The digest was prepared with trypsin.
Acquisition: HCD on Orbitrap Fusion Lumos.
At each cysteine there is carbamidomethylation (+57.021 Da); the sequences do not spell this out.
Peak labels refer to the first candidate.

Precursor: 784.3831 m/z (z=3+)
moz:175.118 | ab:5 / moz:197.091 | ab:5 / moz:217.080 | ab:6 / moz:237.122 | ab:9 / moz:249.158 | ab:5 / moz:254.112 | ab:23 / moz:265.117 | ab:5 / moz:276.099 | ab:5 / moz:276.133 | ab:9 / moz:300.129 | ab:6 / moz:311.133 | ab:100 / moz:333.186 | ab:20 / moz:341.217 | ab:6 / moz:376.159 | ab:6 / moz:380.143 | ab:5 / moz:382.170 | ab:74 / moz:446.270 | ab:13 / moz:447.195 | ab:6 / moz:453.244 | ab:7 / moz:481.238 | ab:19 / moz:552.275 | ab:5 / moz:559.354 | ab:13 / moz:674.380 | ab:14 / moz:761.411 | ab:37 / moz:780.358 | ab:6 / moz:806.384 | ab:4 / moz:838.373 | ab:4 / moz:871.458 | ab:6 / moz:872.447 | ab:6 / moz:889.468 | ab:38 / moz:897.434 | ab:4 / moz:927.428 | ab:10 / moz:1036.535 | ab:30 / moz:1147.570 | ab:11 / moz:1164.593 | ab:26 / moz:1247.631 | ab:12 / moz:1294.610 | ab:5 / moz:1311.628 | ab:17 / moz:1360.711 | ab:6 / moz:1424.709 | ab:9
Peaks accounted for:
175.118  y1
333.186  y3
446.270  y4
559.354  y5
674.380  y6
761.411  y7
889.468  y8
1036.535  y9
1164.593  y10
1311.628  y11
1424.709  y12
197.091  b2
254.112  b3
311.133  b4
382.170  b5
481.238  b6
552.275  b7
780.358  b9
927.428  b10
871.458  y8-H2O
872.447  y8-NH3
1147.570  y10-NH3
1247.631  y11-CH4SO
1294.610  y11-NH3
1360.711  y12-CH4SO
453.244  a6
276.099  int M(+15.99)Q
276.133  int QF
300.129  int ANN
376.159  int NNF
447.195  int ANNF
First choice: VD(-18.01)GGAVANNFLM(+15.99)QFQSDILGTR (strong, 85%); or other (very weak, 15%)
Modified residues: dehydration on D2 and oxidation on M12
Molecular formula: C102H159N29O33S
Calculated mass: 2350.1376 Da
Share of listed intensity explained: 92%
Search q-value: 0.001